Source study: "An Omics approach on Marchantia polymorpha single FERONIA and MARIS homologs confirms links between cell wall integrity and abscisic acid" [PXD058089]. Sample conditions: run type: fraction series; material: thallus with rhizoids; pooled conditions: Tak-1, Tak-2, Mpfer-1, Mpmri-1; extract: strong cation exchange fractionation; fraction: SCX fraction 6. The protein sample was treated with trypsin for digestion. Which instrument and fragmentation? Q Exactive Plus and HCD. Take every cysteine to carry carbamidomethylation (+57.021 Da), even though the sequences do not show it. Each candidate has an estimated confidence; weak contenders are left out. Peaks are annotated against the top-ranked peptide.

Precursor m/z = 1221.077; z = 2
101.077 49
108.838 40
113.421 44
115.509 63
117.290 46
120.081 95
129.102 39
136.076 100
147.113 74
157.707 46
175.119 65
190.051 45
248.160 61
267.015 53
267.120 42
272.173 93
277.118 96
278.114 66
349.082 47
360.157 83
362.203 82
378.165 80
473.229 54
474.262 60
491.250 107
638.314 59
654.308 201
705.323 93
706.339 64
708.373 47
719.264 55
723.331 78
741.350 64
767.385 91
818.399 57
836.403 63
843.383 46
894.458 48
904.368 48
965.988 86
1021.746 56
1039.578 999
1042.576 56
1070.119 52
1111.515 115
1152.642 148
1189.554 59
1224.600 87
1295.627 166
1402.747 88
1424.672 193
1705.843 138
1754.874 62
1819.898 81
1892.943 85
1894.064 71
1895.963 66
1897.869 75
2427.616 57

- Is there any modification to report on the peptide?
  No, nothing to report.

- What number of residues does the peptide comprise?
  22 residues in total.

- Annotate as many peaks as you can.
  147.113: y1 +K | 248.160: y2 +T | 362.203: y3 +N | 491.250: y4 +E | 654.308: y5 +Y | 767.385: y6 +I | 1111.515: y9 +TDQ | 1224.600: y10 +L | 1295.627: y11 +A | 1424.672: y12 +E | 1705.843: y15 +PAL | 1819.898: y17 +GG | 278.114: b2 +YN | 904.368: b9 | 129.102: y1-H2O | 473.229: y4-H2O | 719.264: b7-NH3 | 136.076: Y immonium

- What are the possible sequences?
  1. YNTENGGPALEALTDQIYENTK (confidence 0.99)

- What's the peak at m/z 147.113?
  The annotation at m/z 147.113 is y1, which stands for the last residue (K), charge 1+.

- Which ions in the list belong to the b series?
  b2 and b9.

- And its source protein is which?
  phosphoglucomutase (alpha-D-glucose-1,6-bisphosphate-dependent) (AXG93_2956s1270, A0A176WDE1), residues 245 to 266 (not unique: other genes encoding it, 1).

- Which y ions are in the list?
  y1, y2, y3, y4, y5, y6, y9, y10, y11, y12, y15 and y17.